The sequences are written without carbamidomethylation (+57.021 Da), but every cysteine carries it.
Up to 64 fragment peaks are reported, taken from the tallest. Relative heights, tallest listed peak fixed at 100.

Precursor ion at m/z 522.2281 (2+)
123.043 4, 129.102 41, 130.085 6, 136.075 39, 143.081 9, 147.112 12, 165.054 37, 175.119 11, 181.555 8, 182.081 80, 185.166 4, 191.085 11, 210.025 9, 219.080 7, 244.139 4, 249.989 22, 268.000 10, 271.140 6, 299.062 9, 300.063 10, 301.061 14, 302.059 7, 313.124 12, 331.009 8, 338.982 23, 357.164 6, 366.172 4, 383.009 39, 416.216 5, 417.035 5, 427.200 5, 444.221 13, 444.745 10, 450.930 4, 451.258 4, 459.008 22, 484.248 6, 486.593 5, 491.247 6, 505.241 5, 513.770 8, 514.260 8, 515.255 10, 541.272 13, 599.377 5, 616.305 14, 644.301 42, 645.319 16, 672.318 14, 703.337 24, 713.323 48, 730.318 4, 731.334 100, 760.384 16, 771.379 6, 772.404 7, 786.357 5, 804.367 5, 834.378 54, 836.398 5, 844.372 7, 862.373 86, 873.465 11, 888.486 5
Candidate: SRAEAESMY [99%]
Elemental formula: C42H66N12O17S
Calculated monoisotopic mass: 1042.4390 Da
Matched intensity: 54%
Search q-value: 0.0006
From protein: Keratin, type II cytoskeletal 8 (KRT8, P05787)
Taxon: Homo sapiens
Neutral mass: 1042.442 Da
Peptide ends: one end was not made by the enzyme
Interpreted peaks:
| m/z | ion |
|---|---|
| 136.08 | Imm-Y |
| 182.08 | y1 |
| 191.09 | internal SM-CO |
| 219.08 | internal SM |
| 244.14 | b2 |
| 313.12 | y2 |
| 357.16 | b7-H2O^2+ |
| 366.17 | b7^2+ |
| 427.20 | b4-NH3 |
| 444.22 | b4 |
| 515.26 | b5 |
| 616.31 | a6 |
| 644.30 | b6 |
| 703.34 | a7 |
| 713.32 | b7-H2O |
| 731.33 | b7 |
| 834.38 | a8 |
| 844.37 | b8-H2O |
| 862.37 | b8 |

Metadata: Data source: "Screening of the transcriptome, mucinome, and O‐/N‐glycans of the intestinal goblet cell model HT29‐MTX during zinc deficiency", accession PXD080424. The sample material stems from Homo sapiens. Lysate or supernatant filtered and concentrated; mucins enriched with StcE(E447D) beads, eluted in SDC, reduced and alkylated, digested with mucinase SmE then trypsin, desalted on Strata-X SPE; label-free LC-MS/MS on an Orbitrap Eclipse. The sample was digested using trypsin. Setup: Orbitrap Eclipse, HCD.